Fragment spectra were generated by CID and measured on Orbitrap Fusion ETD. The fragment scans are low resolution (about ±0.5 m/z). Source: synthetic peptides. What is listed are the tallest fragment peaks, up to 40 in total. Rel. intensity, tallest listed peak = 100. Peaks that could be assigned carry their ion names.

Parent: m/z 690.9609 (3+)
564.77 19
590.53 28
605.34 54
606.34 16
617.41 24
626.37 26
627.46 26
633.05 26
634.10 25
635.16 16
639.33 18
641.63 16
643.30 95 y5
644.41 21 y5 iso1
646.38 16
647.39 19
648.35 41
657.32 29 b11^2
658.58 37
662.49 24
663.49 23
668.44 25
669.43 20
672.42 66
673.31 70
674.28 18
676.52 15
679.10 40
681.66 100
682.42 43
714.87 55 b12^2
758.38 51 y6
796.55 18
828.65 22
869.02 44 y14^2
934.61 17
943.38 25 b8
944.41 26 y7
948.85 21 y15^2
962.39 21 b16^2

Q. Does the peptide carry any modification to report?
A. Yes, it is modified: carbamidomethylation on C3 and carbamidomethylation on C8.

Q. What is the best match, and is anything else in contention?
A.
1. SSC[Carbamidomethyl]PVHDC[Carbamidomethyl]PSWDPERLE	0.99